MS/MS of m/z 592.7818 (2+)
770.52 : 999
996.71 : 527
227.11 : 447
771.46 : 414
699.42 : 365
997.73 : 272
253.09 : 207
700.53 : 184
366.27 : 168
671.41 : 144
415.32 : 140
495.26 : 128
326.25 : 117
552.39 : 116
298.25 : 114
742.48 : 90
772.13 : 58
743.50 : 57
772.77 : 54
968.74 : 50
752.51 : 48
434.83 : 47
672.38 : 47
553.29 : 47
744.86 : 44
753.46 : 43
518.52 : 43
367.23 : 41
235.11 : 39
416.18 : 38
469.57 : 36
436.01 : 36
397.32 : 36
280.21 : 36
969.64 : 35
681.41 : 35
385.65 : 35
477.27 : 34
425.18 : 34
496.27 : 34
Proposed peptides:
- DHIEGFAPEVA [99%]
PTMs: none; Calculated mass: 1183.5510 Da; Intensity explained: 76%; Bonds covered: 7 of 10; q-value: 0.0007; Observed mass: 1183.549 Da; Specificity: one end was not made by the enzyme; Stretches of unproven order: D1-H2, P8-E9, V10-A11
Peaks accounted for: 235.11 b(2)-H2O, 253.09 b(2), 366.27 b(3), 367.23 b(3)+i, 397.32 y(4)-H2O, 415.32 y(4), 416.18 y(4)+i, 477.27 b(4)-H2O, 495.26 b(4), 496.27 b(4)+i, 552.39 b(5), 553.29 b(5)+i, 671.41 a(6), 681.41 b(6)-H2O, 699.42 b(6), 700.53 b(6)+i, 742.48 a(7), 752.51 b(7)-H2O, 770.52 b(7), 771.46 b(7)+i, 996.71 b(9), 997.73 b(9)+i

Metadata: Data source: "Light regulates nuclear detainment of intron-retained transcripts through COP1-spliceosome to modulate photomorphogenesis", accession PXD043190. organism=Arabidopsis thaliana. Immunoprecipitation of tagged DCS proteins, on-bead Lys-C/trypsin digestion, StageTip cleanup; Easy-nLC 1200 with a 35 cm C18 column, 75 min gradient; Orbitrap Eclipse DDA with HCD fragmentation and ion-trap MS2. Sample details: genotype: DCS4 overexpression (Flag tag); treatment: immunoprecipitation bait DCS4 (Flag tag). Peptides were produced with trypsin as the protease. Tandem mass spectra were obtained by HCD. Fragment tolerance: 0.5 m/z.